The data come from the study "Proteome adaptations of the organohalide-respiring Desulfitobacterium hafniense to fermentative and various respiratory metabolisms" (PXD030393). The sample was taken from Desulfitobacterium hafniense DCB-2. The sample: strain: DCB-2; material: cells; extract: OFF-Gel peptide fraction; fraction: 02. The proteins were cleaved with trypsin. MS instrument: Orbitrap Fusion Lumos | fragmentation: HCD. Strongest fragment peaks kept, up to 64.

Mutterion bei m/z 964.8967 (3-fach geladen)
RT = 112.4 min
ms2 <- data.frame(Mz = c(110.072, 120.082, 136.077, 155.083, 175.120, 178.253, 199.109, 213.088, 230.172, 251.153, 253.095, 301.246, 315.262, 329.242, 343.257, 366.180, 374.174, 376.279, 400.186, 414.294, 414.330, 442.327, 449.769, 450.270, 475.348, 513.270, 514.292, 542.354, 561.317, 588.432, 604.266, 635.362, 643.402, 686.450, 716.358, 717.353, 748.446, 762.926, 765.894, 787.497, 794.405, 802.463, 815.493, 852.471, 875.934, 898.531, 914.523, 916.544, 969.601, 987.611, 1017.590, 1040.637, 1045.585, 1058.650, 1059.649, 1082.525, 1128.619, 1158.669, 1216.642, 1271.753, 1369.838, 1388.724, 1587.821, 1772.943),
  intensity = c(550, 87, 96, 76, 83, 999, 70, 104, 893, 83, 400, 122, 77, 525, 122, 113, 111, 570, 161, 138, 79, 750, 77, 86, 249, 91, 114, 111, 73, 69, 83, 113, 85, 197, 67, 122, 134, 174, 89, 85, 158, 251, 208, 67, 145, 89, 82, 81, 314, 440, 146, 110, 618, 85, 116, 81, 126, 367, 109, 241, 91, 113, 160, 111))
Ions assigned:
* 230.172 = cleaved tag
* 442.327 = b2+
* 1045.585 = b7+
* 376.279 = y1+
* 110.072 = immonium H
* 329.242 = b1+
* 987.611 = y7+
* 253.095 = internal HD
* 1158.669 = b8+
* 969.601 = y7-H2O+
* 802.463 = y13-H2O++
* 475.348 = y2+
* 1271.753 = b9+
* 815.493 = b5+
* 686.450 = b4+
* 400.186 = internal P[Oxidation]GTQ
* 1017.590 = a7+
* 717.353 = internal PFETEI
* 301.246 = a1+
* 366.180 = internal IHD
* 374.174 = internal PFE
* 1040.637 = y8-H2O+
* 213.088 = internal DP
* 513.270 = internal P[Oxidation]GTQI
* 1369.838 = y11+
* 898.531 = b6-H2O+
* 120.082 = immonium F
* 787.497 = a5+
* 1058.650 = y8+
* 604.266 = internal PFETE
* 251.153 = internal IH
* 916.544 = b6+
* 414.330 = a2+
* 199.109 = internal PT
* 588.432 = y3+
* 852.471 = b13-H2O++
What it could be:
1. [TMT6plex]-VIPFETEIIHDPTLAP[Oxidation]GTQIVK[TMT6plex] | 70%